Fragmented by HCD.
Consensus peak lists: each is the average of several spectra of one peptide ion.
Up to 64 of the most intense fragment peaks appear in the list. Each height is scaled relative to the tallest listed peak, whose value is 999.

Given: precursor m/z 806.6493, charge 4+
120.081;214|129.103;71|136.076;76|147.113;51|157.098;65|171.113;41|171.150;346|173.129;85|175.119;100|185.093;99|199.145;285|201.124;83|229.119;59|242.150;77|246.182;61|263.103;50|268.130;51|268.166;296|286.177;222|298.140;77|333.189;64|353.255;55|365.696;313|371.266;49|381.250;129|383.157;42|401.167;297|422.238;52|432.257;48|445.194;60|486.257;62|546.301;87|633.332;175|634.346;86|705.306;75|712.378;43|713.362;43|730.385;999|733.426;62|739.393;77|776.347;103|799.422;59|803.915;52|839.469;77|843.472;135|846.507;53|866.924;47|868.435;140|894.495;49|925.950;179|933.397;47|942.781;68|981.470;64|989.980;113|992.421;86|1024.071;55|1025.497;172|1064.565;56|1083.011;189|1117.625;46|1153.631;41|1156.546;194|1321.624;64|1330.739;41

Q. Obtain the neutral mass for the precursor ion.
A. With 1.00728 as the proton mass, (m/z − 1.00728) × 4 = 3222.568 Da.

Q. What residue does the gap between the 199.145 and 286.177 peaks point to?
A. Measured gap 87.032 versus residue mass 87.032: a match to serine (S).

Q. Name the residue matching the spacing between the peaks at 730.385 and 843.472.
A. The interval measures 113.087 and matches leucine or isoleucine (L/I), residue mass 113.084.

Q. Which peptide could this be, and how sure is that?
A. VVSLPSTDIFDAQDEEYRESVLPSNVSAR
Confidence: very high, 99%

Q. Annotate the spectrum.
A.
- 730.385: y7
- 171.150: a2
- 365.696: y7++
- 401.167: int. PSTD
- 268.166: b3-H2O
- 199.145: b2
- 286.177: b3
- 120.081: imm F
- 1156.546: y20++
- 1083.011: y19++
- 925.950: y16++
- 633.332: y6
- 1025.497: y18++
- 868.435: y15++
- 843.472: y8
- 381.250: b4-H2O
- 989.980: y17++
- 175.119: y1
- 185.093: int. PS
- 546.301: y5
- 634.346: y6 13C
- 173.129: int. SL-CO
- 201.124: int. SL
- 739.393: y13++
- 136.076: imm Y
- 157.098: int. PS-CO
- 333.189: y3
- 981.470: y17-NH3++
- 229.119: int. DI
- 799.422: b8
- 803.915: y14++
- 422.238: y8++
- 263.103: int. FD
- 894.495: b9-H2O
- 432.257: y4
- 713.362: y7-NH3
- 712.378: y7-H2O

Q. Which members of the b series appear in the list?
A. b2, b3 and b8.

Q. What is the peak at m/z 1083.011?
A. Identity of m/z 1083.011: y19++ - the last 19 residues (DAQDEEYRESVLPSNVSAR), charge 2+.

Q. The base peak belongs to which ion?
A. Ion: y7. m/z: 730.385. Corresponds to the last 7 residues (PSNVSAR), charge 1+.